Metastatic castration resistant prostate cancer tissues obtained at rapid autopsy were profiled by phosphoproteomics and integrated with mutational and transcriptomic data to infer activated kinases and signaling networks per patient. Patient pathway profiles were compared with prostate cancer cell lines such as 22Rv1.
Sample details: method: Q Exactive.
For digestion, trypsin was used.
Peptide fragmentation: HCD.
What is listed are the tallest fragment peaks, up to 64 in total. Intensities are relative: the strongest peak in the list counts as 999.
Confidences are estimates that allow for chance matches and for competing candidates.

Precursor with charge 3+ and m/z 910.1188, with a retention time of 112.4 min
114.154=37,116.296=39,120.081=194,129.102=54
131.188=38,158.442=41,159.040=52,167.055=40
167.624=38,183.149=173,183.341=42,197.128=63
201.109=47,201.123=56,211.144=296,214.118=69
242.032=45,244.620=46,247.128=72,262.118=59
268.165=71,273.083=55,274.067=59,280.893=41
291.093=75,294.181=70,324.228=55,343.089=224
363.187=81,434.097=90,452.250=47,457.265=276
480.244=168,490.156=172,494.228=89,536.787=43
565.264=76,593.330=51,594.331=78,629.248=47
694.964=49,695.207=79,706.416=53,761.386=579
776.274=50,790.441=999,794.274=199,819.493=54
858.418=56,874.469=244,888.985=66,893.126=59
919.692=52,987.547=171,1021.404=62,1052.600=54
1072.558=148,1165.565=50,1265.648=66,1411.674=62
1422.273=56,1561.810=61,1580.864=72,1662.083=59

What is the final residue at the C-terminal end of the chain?
Lysine, written K.

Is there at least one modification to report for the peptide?
Yes, carbamylation on the N-terminus and carbamidomethylation on C3.

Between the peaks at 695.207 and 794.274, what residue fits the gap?
The residue mass of valine (V) is 99.068, which matches the gap of 99.067.

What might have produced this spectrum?
1) [+43.0058]-DDC[+57.0215]FNVNIQPPVGELLLPVAMSEK (99%)

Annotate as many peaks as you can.
y15²⁺: 790.441
y7: 761.386
internal LP: 211.144
y8: 874.469
b6: 794.274
imm. F: 120.081
internal LP-CO: 183.149
y9: 987.547
internal PPVGE: 480.244
b3: 434.097
y4: 494.228
y3: 363.187
b5: 695.207
y5: 565.264
internal PVA: 268.165
internal PPV: 294.181
internal NV: 214.118
internal PV: 197.128
b8: 1021.404
internal FN: 262.118
b2: 274.067
internal LLP: 324.228
y1-H2O: 129.102
b1: 159.040
internal PPVGEL: 593.330